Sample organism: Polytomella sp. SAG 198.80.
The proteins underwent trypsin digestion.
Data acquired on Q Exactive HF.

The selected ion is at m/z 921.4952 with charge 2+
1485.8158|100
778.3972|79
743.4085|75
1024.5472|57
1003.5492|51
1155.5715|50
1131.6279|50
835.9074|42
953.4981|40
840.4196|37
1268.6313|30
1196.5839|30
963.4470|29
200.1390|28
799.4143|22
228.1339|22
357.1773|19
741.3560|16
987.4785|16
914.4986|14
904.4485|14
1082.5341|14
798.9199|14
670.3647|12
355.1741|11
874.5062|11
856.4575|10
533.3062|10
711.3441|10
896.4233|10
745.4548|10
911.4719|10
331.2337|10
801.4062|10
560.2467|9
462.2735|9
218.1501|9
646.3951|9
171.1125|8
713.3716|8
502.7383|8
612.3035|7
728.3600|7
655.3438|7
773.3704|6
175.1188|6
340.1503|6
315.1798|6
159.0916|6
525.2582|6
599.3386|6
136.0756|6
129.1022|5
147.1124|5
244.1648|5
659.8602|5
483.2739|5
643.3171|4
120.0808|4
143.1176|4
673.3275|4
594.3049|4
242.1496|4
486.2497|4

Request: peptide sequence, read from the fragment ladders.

The 2+ precursor ion, m/z 921.4952, has neutral mass 1840.976 Da.

Reading from the C-terminal end, the y series starts at water plus a proton (19.018):
y1 147.1124: +128.0946 = K
y2 218.1501: +71.0377 = A
y3 331.2337: +113.0836 = L/I
y4 462.2735: +131.0398 = M
y5 533.3062: +71.0327 = A
y6 646.3951: +113.0889 = L/I
y7 745.4548: +99.0597 = V
y8 874.5062: +129.0514 = E
y9 1003.5492: +129.0430 = E
y10 1131.6279: +128.0787 = K
y? 1485.8158: +354.1879 = residues left unassigned
Whole peptide (MH+) minus the last y ion: 356.17 = residues left unassigned

Take a proton (1.007) as the start and read the b series from the N-terminus:
b2 228.1339: +227.1266 = a gap consistent with A + R, or L/I + N, or Q + V
b3 357.1773: +129.0434 = E
b5 525.2582: +168.0809 = a gap consistent with A + P
b6 711.3441: +186.0859 = W
b? 1196.5839: +485.2398 = residues left unassigned

The steps fix <227.1266>E<168.0809>WKEEVLAMLAK, where a mass stands for residues that they leave open. I and L are not distinguished.

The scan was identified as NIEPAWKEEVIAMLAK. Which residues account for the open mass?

227.1266 Da is NI, whose residues add up to 227.127.
168.0809 Da is PA, whose residues add up to 168.090.
The peptide's calculated mass is 1840.976 Da.

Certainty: confident, 99%
Labelled peaks:
129.1022  y1-H2O+
147.1124  y1+
159.0916  Imm-W
200.1390  a2+
218.1501  y2+
228.1339  b2+
315.1798  internal-WK
331.2337  y3+
340.1503  b3-NH3+
355.1741  internal-PAW
357.1773  b3+
462.2735  y4+
483.2739  internal-PAWK
525.2582  b5+
533.3062  y5+
646.3951  y6+
655.3438  b11++
711.3441  b6+
741.3560  internal-PAWKEE
743.4085  y13++
745.4548  y7+
798.9199  y14-H2O++
799.4143  y14-NH3++
874.5062  y8+
1003.5492  y9+
1131.6279  y10+
1196.5839  b10+
1485.8158  y13+